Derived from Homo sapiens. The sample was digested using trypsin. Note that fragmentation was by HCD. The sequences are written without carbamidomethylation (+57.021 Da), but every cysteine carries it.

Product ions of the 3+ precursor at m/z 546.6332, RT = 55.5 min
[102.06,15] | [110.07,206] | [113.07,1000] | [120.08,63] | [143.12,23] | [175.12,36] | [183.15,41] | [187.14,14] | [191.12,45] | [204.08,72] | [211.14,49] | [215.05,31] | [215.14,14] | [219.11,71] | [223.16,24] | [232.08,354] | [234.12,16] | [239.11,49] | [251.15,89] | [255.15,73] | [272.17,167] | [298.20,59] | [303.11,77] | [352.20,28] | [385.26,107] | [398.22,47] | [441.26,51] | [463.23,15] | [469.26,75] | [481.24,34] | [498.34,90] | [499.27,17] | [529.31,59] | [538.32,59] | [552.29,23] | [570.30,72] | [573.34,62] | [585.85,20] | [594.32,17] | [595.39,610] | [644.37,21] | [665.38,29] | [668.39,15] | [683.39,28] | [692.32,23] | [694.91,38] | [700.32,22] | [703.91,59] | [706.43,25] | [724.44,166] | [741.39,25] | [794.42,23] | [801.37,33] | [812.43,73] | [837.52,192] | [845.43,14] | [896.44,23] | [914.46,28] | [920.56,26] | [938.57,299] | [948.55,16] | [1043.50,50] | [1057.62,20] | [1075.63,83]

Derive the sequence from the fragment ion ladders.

Precursor (3+) at m/z 546.6332: neutral mass 1636.878 Da.

Here is the y series, read from the C-terminus and starting from water plus a proton (19.018):
y1 175.12: +156.10 = R
y2 272.17: +97.05 = P
y3 385.26: +113.09 = L/I
y4 498.34: +113.08 = L/I
y5 595.39: +97.05 = P
y6 724.44: +129.05 = E
y7 837.52: +113.08 = L/I
y8 938.57: +101.05 = T
y9 1075.63: +137.06 = H
Difference between MH+ and the last y ion: 562.26 = unidentified residues

Here is the b series, read from the N-terminus and starting from a proton (1.007):
b2 232.08: +231.07 = a gap that could be A + C(+57.02)
b3 303.11: +71.03 = A
b? 700.32: +397.21 = unidentified residues
b? 801.37: +101.05 = T
b? 914.46: +113.09 = L/I
b? 1043.50: +129.04 = E

Given the precursor mass, the b ion at 303.11 and the y ion at 1075.63 break bonds that are 260.15 apart: a gap that could be F + L/I

From these steps alone: <231.07>A<260.15>HTLEPLLPR. L is written for L/I.

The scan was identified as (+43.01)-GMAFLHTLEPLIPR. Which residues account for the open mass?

231.07: (+43.01)-GM, 231.068 by calculation
260.15: FL, 260.152 by calculation
Peptide mass: 1636.876 Da (calculated).

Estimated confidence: very high
Fragment assignments: 595.39 y5, 232.08 b2, 938.57 y8, 110.07 immonium H, 837.52 y7, 272.17 y2, 724.44 y6, 385.26 y3, 498.34 y4, 251.15 internal LH, 1075.63 y9, 303.11 b3, 469.26 internal AFLH, 255.15 y2-NH3, 204.08 a2, 219.11 internal AF, 120.08 immonium F, 298.20 y5 2+, 538.32 y9 2+, 703.91 y12 2+, 529.31 y9-H2O 2+, 1043.50 b9, 211.14 internal PL, 239.11 internal HT, 398.22 internal FLH, 191.12 internal AF-CO, 183.15 internal PL-CO, 694.91 y12-H2O 2+, 175.12 y1, 481.24 internal HTLE, 801.37 b7, 914.46 b8, 352.20 internal LHT, 920.56 y8-H2O, 706.43 y6-H2O, 223.16 internal LH-CO, 896.44 b8-H2O, 700.32 b6, 585.85 y10-H2O 2+, 1057.62 y9-H2O, 499.27 internal FLHT, 102.06 immonium E, 668.39 y11 2+, 187.14 internal TL-CO, 215.14 internal TL